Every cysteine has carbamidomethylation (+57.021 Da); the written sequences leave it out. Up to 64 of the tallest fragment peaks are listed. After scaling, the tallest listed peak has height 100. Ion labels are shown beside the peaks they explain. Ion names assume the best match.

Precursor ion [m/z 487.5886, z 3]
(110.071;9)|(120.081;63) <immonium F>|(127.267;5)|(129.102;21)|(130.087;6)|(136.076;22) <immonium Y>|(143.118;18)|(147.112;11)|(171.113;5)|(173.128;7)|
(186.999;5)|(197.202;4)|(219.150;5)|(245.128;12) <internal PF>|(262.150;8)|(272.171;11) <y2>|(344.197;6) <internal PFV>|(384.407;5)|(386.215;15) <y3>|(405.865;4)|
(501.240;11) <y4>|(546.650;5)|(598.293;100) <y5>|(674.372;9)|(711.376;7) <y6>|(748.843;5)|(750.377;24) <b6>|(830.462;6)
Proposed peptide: KDYPFVIPDNPR
Estimated probability: 0.90
Error: -1.4 ppm; Backbone bonds with an ion: 5 of 11; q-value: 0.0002; Source protein: Beta-mannosidase (SAMN05444388_12126, A0A1M5VZP1); Location: 152-163; Organism: Flavobacterium johnsoniae; Residues the ladder does not order: K1-V6, P11-R12

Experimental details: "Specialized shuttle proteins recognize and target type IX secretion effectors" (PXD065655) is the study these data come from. The sample derives from Flavobacterium johnsoniae. Conditions of this sample: strain: CJ1827 (streptomycin-resistant derivative of ATCC 17061); material: cell lysate; medium: Casitone Yeast Extract (CYE); extract: anti-GFP co-immunoprecipitation after DSSO cross-linking. Protein digestion was performed with trypsin. MS used: Q Exactive Plus. Charge deconvolution was applied to those fragments whose charge was readable.